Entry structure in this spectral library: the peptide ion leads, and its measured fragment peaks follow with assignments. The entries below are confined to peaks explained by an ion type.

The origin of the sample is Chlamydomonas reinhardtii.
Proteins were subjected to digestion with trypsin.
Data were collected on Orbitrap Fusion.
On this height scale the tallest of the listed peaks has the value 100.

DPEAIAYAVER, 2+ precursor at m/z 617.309
136.076 6 Y immonium
175.119 14 y_1
185.092 23 a_2
195.076 5 b_2-H2O
201.087 5 int EA
213.087 30 b_2
227.102 8 int PE
287.134 5 y_2-NH3
298.139 11 int PEA
324.119 8 b_3-H2O
342.129 47 b_3
348.192 5 int IAY
403.230 6 y_3
413.166 47 b_4
474.266 20 y_4
498.255 8 a_5
526.250 14 b_5
559.795 13 y_10 2+
597.288 10 b_6
637.330 48 y_5
708.367 100 y_6
821.452 60 y_7
892.489 47 y_8
1021.531 23 y_9
Match confidence: 0.99